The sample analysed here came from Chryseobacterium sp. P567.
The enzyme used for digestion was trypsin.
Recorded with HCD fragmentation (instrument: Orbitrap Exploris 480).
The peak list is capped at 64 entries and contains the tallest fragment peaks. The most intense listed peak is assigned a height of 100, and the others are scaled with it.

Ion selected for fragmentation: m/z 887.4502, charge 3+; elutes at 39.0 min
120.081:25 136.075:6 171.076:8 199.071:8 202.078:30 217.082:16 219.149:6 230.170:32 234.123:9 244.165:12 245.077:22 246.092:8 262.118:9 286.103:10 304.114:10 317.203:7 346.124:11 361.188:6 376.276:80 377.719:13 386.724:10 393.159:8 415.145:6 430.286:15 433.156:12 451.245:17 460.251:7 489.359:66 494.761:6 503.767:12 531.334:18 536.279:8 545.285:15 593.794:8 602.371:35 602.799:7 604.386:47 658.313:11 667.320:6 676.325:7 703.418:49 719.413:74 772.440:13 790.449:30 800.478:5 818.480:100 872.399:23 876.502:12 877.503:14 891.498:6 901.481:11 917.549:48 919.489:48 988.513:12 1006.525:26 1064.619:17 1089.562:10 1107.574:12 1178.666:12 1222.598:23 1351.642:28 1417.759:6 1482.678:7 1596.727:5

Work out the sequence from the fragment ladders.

The precursor ion at m/z 887.4502 carries charge 3+, so its neutral mass is 2659.329 Da.

y series, read from the C-terminus, beginning at water plus a proton (19.018):
y1 376.276: +357.258 = K(+229.16)
y2 489.359: +113.083 = L/I
y3 604.386: +115.027 = D
y4 719.413: +115.027 = D
y5 818.480: +99.067 = V
y6 917.549: +99.069 = V
y7 1064.619: +147.070 = F
y8 1178.666: +114.047 = N
The whole peptide (MH+) lies 1481.67 above the last y ion, matching residues left unassigned

b ions in order from the N-terminus, measured from a proton (1.007):
b1 317.203: +316.196 = S with the terminal +229.16
b2 430.286: +113.083 = L/I
b3 531.334: +101.048 = T
b4 602.371: +71.037 = A
b5 703.418: +101.047 = T
b6 790.449: +87.031 = S
b7 919.489: +129.040 = E
b8 1006.525: +87.036 = S
b9 1107.574: +101.049 = T
b10 1222.598: +115.024 = D
b11 1351.642: +129.044 = E
b12 1482.678: +131.036 = M
b13 1596.727: +114.049 = N

Result: (tmt)-SITATSESTDEMNFVVDDIK(tmt), 2659.330 Da (calculated). Telling L from I takes more than these masses.

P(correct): 0.99
Ions assigned:
120.08,Imm-F
199.07,int. SE-H2O
217.08,int. SE
230.17,intact tag
234.12,int. NF-CO
245.08,int. DE
246.09,int. MN
262.12,int. NF
286.10,int. SES-H2O
304.11,int. SES
317.20,b1
346.12,int. TDE
361.19,int. NFV
376.28,y1
393.16,int. MNF
430.29,b2
433.16,int. ESTD
489.36,y2
531.33,b3
602.37,b4
604.39,y3
703.42,b5
719.41,y4
772.44,b6-H2O
790.45,b6
800.48,y5-H2O
818.48,y5
891.50,a7
901.48,b7-H2O
917.55,y6
919.49,b7
988.51,b8-H2O
1006.53,b8
1064.62,y7
1089.56,b9-H2O
1107.57,b9
1178.67,y8
1222.60,b10
1351.64,b11
1482.68,b12
1596.73,b13